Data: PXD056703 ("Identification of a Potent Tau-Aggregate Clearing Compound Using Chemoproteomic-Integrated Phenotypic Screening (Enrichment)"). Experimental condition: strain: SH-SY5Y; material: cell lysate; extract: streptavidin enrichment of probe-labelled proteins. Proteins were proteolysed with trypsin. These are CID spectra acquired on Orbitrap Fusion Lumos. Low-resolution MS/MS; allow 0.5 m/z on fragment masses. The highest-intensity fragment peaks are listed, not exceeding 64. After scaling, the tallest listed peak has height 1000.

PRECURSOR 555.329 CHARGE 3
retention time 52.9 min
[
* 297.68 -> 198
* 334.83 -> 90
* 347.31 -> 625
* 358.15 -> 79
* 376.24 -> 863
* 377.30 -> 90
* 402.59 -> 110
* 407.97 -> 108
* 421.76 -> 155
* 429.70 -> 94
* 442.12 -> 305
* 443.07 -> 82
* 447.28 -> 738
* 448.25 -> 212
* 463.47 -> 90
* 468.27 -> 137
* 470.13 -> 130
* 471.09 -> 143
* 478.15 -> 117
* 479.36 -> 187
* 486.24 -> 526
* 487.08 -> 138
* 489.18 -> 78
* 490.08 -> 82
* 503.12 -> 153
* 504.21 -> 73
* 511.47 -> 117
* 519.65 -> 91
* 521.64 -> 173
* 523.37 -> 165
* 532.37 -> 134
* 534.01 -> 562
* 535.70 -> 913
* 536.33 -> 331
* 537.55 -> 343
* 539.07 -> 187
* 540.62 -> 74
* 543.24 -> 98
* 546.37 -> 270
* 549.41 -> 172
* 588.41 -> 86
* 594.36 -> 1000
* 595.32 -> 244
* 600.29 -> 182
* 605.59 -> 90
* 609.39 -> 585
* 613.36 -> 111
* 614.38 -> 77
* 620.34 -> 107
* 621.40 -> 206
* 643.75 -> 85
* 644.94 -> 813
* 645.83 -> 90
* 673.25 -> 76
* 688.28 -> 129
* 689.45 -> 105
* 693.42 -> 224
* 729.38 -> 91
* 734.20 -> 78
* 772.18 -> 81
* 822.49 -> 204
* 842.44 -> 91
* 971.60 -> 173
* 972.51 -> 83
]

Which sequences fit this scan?
LK[+229.1629]EEIEVM[+15.9949]AK[+229.1629]
Confidence: 0.99

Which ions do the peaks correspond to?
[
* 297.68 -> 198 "y3 2+"
* 334.83 -> 90 "?"
* 347.31 -> 625 "y4 2+"
* 358.15 -> 79 "y1-H2O"
* 376.24 -> 863 "y1"
* 377.30 -> 90 "y1 13C"
* 402.59 -> 110 "?"
* 407.97 -> 108 "?"
* 421.76 -> 155 "b5 2+"
* 429.70 -> 94 "?"
* 442.12 -> 305 "?"
* 443.07 -> 82 "?"
* 447.28 -> 738 "y2"
* 448.25 -> 212 "y2 13C"
* 463.47 -> 90 "?"
* 468.27 -> 137 "y6 2+"
* 470.13 -> 130 "?"
* 471.09 -> 143 "?"
* 478.15 -> 117 "?"
* 479.36 -> 187 "?"
* 486.24 -> 526 "b6 2+"
* 487.08 -> 138 "?"
* 489.18 -> 78 "?"
* 490.08 -> 82 "?"
* 503.12 -> 153 "?"
* 504.21 -> 73 "?"
* 511.47 -> 117 "?"
* 519.65 -> 91 "?"
* 521.64 -> 173 "?"
* 523.37 -> 165 "?"
* 532.37 -> 134 "?"
* 534.01 -> 562 "?"
* 535.70 -> 913 "b7 2+"
* 536.33 -> 331 "?"
* 537.55 -> 343 "?"
* 539.07 -> 187 "?"
* 540.62 -> 74 "?"
* 543.24 -> 98 "?"
* 546.37 -> 270 "?"
* 549.41 -> 172 "prec-H2O 3+"
* 588.41 -> 86 "?"
* 594.36 -> 1000 "y3"
* 595.32 -> 244 "y3 13C"
* 600.29 -> 182 "b8-H2O 2+ or b3"
* 605.59 -> 90 "?"
* 609.39 -> 585 "b8 2+"
* 613.36 -> 111 "?"
* 614.38 -> 77 "?"
* 620.34 -> 107 "?"
* 621.40 -> 206 "?"
* 643.75 -> 85 "?"
* 644.94 -> 813 "b9 2+"
* 645.83 -> 90 "?"
* 673.25 -> 76 "?"
* 688.28 -> 129 "?"
* 689.45 -> 105 "?"
* 693.42 -> 224 "y4"
* 729.38 -> 91 "b4"
* 734.20 -> 78 "?"
* 772.18 -> 81 "?"
* 822.49 -> 204 "y5"
* 842.44 -> 91 "b5"
* 971.60 -> 173 "b6"
* 972.51 -> 83 "b6 13C"
]